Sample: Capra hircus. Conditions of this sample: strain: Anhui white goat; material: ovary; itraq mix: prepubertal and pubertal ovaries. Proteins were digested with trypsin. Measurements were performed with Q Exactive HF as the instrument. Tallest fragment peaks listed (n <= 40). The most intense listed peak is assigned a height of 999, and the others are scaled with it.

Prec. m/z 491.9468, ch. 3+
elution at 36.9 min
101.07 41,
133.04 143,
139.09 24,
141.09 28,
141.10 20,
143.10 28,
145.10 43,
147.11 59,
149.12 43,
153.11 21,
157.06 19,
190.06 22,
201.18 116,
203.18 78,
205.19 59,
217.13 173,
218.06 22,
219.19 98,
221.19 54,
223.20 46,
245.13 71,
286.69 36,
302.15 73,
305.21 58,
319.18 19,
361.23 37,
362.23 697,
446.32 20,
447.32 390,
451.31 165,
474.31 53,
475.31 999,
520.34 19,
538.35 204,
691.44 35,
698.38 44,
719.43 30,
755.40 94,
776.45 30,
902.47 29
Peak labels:
133.04  imm(C(cam))
190.06  int(GC(+57.02)-CO)
217.13  int(PF-CO)
218.06  int(GC(+57.02))
245.13  int(PF)
305.21  whole tag
362.23  b1
447.32  a2
451.31  y1
475.31  b2
520.34  y2-H2O
538.35  y2
691.44  a4
698.38  y3
719.43  b4
755.40  y4
776.45  b5
902.47  y5
Likeliest peptide: (+304.21)-GLPFGC(+57.02)SK(+304.21) (99%)
Modified residues: an iTRAQ 8-plex tag on the N-terminus, carbamidomethylation on C6 and an iTRAQ 8-plex tag on K8; Precursor error: -5.8 ppm; Bonds covered: 7 of 7